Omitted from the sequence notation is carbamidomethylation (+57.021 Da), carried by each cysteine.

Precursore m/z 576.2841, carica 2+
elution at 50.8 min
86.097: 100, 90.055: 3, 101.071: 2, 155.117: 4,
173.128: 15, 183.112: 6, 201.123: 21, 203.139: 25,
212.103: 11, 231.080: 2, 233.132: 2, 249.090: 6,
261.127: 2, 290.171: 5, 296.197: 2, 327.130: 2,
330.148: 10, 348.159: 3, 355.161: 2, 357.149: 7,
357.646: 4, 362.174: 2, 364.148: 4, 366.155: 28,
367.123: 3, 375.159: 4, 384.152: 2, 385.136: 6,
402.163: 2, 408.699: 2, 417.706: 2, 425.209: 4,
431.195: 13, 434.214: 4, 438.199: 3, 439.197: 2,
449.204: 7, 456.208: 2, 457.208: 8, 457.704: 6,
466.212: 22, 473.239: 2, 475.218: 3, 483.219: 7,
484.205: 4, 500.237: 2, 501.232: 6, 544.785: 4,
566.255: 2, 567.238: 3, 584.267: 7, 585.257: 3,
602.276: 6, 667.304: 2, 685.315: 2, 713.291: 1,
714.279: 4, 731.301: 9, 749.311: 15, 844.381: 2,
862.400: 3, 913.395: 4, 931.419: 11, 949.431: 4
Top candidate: QGDTVTM(ox)ISLA (confidence 99%)
PTMs: oxidation on M7
Chemical formula: C47H82N12O19S
Mass error: -0.3 ppm
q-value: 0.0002
Source protein: Phycobilisome 32.1 kDa linker polypeptide, phycocyanin-associated, rod 2 (cpcC2, P73204)
Residues: 263-273
Species: Synechocystis sp.
Explained peaks: immonium L/I = 86.10; y1 = 90.06; a1 = 101.07; TV-CO internal = 173.13; TV-H2O internal = 183.11; TV internal = 201.12; y2 = 203.14; TM(ox)-H2O internal = 231.08; M(ox)I-CO internal = 233.13; TM(ox) internal = 249.09; M(ox)I internal = 261.13; y3 = 290.17; VTM(ox)-H2O internal = 330.15; VTM(ox) internal = 348.16; TM(ox)I internal = 362.17; b4-H2O = 384.15; b4-NH3 = 385.14; b4 = 402.16; TVTM(ox) internal = 449.20; a5 = 473.24; b5-H2O = 483.22; b5-NH3 = 484.21; b5 = 501.23; b6-H2O = 584.27; b6-NH3 = 585.26; b6 = 602.28; b7-CH4SO = 685.32; b7-H2O = 731.30; b7 = 749.31; b8-H2O = 844.38; b8 = 862.40; b9-H2O = 931.42; b9 = 949.43

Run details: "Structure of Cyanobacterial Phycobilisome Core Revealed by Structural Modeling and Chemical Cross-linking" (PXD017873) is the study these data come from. The sample was prepared from Synechocystis sp. PCC 6803 substr. GT-S. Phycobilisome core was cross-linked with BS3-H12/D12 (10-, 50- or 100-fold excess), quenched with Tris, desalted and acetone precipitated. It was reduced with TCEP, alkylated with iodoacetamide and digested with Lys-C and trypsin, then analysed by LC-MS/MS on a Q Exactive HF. Conditions of this sample: treatment: BS3 chemical cross-linking. Protein cleavage by trypsin. Instrument: Q Exactive HF.